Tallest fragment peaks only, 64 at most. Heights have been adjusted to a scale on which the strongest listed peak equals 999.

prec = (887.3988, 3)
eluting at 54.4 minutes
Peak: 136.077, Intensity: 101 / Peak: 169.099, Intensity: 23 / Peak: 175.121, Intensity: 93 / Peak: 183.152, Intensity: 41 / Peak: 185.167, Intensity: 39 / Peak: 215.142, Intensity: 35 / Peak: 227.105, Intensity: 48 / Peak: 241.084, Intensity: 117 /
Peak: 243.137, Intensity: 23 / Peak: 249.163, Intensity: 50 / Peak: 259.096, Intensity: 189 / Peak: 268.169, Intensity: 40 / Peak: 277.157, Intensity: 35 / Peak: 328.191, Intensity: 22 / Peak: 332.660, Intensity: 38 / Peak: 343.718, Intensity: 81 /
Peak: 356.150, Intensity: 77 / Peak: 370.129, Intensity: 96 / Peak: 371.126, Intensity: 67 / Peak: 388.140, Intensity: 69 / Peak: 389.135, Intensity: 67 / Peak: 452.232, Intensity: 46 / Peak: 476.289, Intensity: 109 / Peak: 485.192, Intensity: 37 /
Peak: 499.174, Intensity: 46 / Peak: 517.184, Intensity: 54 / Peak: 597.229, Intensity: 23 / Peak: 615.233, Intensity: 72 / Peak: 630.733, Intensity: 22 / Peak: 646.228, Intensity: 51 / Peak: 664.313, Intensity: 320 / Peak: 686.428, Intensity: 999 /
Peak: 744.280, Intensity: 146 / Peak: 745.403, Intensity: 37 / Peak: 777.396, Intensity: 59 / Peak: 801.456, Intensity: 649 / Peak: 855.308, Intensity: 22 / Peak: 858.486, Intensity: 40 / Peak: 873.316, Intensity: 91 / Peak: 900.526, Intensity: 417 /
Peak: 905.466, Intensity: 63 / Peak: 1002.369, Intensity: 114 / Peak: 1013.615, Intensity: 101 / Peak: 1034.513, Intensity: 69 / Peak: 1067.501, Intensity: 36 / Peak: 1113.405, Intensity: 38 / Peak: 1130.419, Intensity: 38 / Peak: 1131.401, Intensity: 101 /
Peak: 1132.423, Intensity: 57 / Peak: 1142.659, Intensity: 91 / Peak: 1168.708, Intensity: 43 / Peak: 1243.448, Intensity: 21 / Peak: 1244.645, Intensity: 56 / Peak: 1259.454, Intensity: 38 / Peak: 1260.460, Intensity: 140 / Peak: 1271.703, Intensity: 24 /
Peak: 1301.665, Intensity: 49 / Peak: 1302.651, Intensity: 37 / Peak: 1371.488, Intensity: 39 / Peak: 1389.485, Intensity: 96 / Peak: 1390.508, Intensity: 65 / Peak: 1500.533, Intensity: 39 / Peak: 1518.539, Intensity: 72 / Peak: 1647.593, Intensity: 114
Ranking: {"ESGDPEEEEEEEEELVDPLTTVR": "secure"}
Mods: none
Elemental formula: C109H170N26O51
Theoretical neutral mass: 2659.1508 Da
Explained intensity: 75%
Cleavages seen: 15 of 22
Measured neutral mass: 2659.175 Da
Assignments:
Peak: 136.077, Intensity: 101 <?> / Peak: 169.099, Intensity: 23 <?> / Peak: 175.121, Intensity: 93 <y1> / Peak: 183.152, Intensity: 41 <?> / Peak: 185.167, Intensity: 39 <?> / Peak: 215.142, Intensity: 35 <int(LT)> / Peak: 227.105, Intensity: 48 <int(PE)> / Peak: 241.084, Intensity: 117 <int(EE-H2O)> /
Peak: 243.137, Intensity: 23 <int(EL)> / Peak: 249.163, Intensity: 50 <?> / Peak: 259.096, Intensity: 189 <int(EE)> / Peak: 268.169, Intensity: 40 <?> / Peak: 277.157, Intensity: 35 <?> / Peak: 328.191, Intensity: 22 <int(LVD)> / Peak: 332.660, Intensity: 38 <?> / Peak: 343.718, Intensity: 81 <y6²⁺> /
Peak: 356.150, Intensity: 77 <int(PEE)> / Peak: 370.129, Intensity: 96 <int(EEE-H2O)> / Peak: 371.126, Intensity: 67 <b4-H2O> / Peak: 388.140, Intensity: 69 <int(EEE)> / Peak: 389.135, Intensity: 67 <b4> / Peak: 452.232, Intensity: 46 <?> / Peak: 476.289, Intensity: 109 <y4> / Peak: 485.192, Intensity: 37 <int(PEEE)> /
Peak: 499.174, Intensity: 46 <?> / Peak: 517.184, Intensity: 54 <int(EEEE)> / Peak: 597.229, Intensity: 23 <b6-H2O> / Peak: 615.233, Intensity: 72 <b6> / Peak: 630.733, Intensity: 22 <?> / Peak: 646.228, Intensity: 51 <?> / Peak: 664.313, Intensity: 320 <?> / Peak: 686.428, Intensity: 999 <y6> /
Peak: 744.280, Intensity: 146 <b7> / Peak: 745.403, Intensity: 37 <?> / Peak: 777.396, Intensity: 59 <?> / Peak: 801.456, Intensity: 649 <y7> / Peak: 855.308, Intensity: 22 <b8-H2O> / Peak: 858.486, Intensity: 40 <?> / Peak: 873.316, Intensity: 91 <b8> / Peak: 900.526, Intensity: 417 <y8> /
Peak: 905.466, Intensity: 63 <?> / Peak: 1002.369, Intensity: 114 <b9> / Peak: 1013.615, Intensity: 101 <y9> / Peak: 1034.513, Intensity: 69 <?> / Peak: 1067.501, Intensity: 36 <?> / Peak: 1113.405, Intensity: 38 <b10-H2O> / Peak: 1130.419, Intensity: 38 <?> / Peak: 1131.401, Intensity: 101 <b10> /
Peak: 1132.423, Intensity: 57 <?> / Peak: 1142.659, Intensity: 91 <y10> / Peak: 1168.708, Intensity: 43 <?> / Peak: 1243.448, Intensity: 21 <?> / Peak: 1244.645, Intensity: 56 <?> / Peak: 1259.454, Intensity: 38 <?> / Peak: 1260.460, Intensity: 140 <b11> / Peak: 1271.703, Intensity: 24 <y11> /
Peak: 1301.665, Intensity: 49 <?> / Peak: 1302.651, Intensity: 37 <?> / Peak: 1371.488, Intensity: 39 <b12-H2O> / Peak: 1389.485, Intensity: 96 <b12> / Peak: 1390.508, Intensity: 65 <?> / Peak: 1500.533, Intensity: 39 <b13-H2O> / Peak: 1518.539, Intensity: 72 <b13> / Peak: 1647.593, Intensity: 114 <b14>

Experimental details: The analysed material came from Homo sapiens. Fragmentation | HCD.